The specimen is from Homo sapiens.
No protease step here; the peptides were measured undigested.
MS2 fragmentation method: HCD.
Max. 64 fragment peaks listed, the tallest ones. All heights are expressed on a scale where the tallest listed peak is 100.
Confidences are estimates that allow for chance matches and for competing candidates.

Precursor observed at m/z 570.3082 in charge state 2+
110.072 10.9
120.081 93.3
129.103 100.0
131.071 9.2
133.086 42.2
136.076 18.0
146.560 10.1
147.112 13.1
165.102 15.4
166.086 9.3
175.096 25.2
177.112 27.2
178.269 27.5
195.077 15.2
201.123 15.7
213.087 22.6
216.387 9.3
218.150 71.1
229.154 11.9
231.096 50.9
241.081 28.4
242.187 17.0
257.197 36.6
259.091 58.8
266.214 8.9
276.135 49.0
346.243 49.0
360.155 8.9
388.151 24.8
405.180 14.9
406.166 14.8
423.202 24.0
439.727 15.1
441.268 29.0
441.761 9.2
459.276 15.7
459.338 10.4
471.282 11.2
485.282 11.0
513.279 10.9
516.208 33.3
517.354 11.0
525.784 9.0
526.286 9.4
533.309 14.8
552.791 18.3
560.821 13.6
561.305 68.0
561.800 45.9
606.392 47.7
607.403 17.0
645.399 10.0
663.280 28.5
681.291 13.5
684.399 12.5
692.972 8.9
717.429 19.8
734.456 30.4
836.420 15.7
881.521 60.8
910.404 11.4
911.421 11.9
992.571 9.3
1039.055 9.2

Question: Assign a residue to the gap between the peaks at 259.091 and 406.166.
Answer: Delta = 147.075; match: phenylalanine (F) (residue mass 147.068).

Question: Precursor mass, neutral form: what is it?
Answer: The expression (m/z − 1.00728) × 2 evaluates to 1138.602 Da.

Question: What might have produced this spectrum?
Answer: EEFQFIKKA, 99%

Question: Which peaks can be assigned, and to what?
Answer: 120.081: Imm-F, 218.150: y2, 561.305: precursor-H2O++, 881.521: y7, 259.091: b2, 231.096: a2, 346.243: y3, 276.135: int. FQ, 606.392: y5, 561.800: precursor-NH3++, 257.197: int. KK, 516.208: b4-H2O, 734.456: y6, 441.268: y7++, 663.280: b5-H2O, 241.081: b2-H2O, 388.151: b3-H2O, 423.202: int. FQF, 717.429: y6-NH3, 242.187: int. IK, 201.123: y2-NH3, 405.180: int. EFQ, 406.166: b3, 681.291: b5, 517.354: int. FIKK, 459.338: y4, 526.286: b8++ isotope, 992.571: y8-H2O, 525.784: b8++

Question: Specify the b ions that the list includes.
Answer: b2, b3, b5 and b8.

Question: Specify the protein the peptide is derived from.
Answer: Microfibrillar-associated protein 1 (MFAP1, P55081), residues 58 to 66.

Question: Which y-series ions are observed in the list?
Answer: y2, y3, y4, y5, y6 and y7.